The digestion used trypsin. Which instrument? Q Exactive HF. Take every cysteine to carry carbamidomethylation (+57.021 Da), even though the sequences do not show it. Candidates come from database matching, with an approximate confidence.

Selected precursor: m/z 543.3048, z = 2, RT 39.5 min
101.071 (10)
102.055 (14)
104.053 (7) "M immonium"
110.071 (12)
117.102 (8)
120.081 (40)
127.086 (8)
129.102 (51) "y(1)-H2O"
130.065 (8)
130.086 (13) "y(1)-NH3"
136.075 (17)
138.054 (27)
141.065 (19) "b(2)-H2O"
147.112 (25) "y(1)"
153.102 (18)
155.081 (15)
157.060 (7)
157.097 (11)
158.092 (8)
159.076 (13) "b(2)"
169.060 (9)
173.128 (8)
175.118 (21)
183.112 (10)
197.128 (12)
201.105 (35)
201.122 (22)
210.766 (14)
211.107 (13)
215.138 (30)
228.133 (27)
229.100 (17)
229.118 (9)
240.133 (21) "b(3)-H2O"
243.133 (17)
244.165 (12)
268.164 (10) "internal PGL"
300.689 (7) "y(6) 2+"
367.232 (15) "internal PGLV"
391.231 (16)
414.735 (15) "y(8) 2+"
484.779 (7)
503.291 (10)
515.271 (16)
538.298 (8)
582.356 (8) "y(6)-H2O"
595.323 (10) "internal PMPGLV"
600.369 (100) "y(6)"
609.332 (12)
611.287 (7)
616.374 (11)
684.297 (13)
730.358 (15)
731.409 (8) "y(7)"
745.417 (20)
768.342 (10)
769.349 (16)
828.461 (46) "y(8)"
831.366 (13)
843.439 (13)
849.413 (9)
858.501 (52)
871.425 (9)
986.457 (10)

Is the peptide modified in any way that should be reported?
No.

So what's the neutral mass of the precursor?
M = (m/z − 1.00728) × 2 = 1084.595 Da.

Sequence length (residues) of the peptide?
The peptide is 11 residues long.

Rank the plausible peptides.
* GTVPMPGLVSK (confidence 99%)